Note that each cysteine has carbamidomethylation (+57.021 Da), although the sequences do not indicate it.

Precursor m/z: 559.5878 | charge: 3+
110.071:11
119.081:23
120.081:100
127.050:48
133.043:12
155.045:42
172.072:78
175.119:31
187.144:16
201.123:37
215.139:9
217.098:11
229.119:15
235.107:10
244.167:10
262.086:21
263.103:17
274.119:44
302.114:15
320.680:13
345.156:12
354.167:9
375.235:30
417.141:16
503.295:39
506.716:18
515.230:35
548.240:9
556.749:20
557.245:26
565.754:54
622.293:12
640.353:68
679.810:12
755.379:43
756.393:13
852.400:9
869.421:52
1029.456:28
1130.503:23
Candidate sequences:
- GNFDITCNN[+0.9840]HQSIR [confident]
Modified residues: deamidation on N9
Formula: C68H105N23O25S
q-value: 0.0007
Observed mass: 1675.742 Da
Annotated peaks: 110.071 (immonium H); 120.081 (immonium F); 133.043 (immonium C(cam)); 155.045 (b_2-NH3); 172.072 (b_2); 175.119 (y_1); 187.144 (internal IT-CO); 201.123 (internal SI); 215.139 (internal IT); 229.119 (internal DI); 235.107 (internal FD-CO); 262.086 (internal TC); 263.103 (internal FD); 302.114 (b_3-NH3); 320.680 (y_5(2+)); 375.235 (y_3); 417.141 (b_4-NH3); 503.295 (y_4); 506.716 (y_8-NH3(2+)); 515.230 (y_8(2+)); 556.749 (y_9-H2O(2+)); 557.245 (y_9-NH3(2+)); 565.754 (y_9(2+)); 622.293 (y_10(2+)); 640.353 (y_5); 679.810 (y_11(2+)); 755.379 (y_6); 852.400 (y_7-NH3); 869.421 (y_7); 1029.456 (y_8); 1130.503 (y_9)

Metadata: Proteins were subjected to digestion with trypsin. Mass spectrometer used: Orbitrap Exploris 480.